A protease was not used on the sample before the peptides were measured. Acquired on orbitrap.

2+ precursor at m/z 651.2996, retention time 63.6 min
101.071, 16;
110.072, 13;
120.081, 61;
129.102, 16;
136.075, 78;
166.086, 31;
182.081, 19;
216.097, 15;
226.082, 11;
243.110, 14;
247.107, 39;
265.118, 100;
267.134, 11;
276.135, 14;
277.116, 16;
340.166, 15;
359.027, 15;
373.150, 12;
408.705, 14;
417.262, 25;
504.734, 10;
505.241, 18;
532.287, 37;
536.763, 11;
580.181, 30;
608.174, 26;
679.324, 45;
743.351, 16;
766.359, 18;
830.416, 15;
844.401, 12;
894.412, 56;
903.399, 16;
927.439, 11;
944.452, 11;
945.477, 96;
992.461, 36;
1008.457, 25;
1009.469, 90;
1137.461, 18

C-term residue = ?
Phenylalanine, written F.

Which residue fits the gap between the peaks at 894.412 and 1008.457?
The distance between the peaks is 114.045, which fits the residue mass of asparagine (N), 114.043.

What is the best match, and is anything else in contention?
RFLDM(+15.99)SQNQF (0.99)

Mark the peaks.
mz,ion
166.086,y1
417.262,b3
532.287,b4
679.324,b5
340.166,b5²⁺
766.359,b6
894.412,b7
1008.457,b8
504.734,b8²⁺
276.135,y2-H2O
277.116,y2-NH3
830.416,b7-CH4SO
101.071,Imm-Q
120.081,Imm-F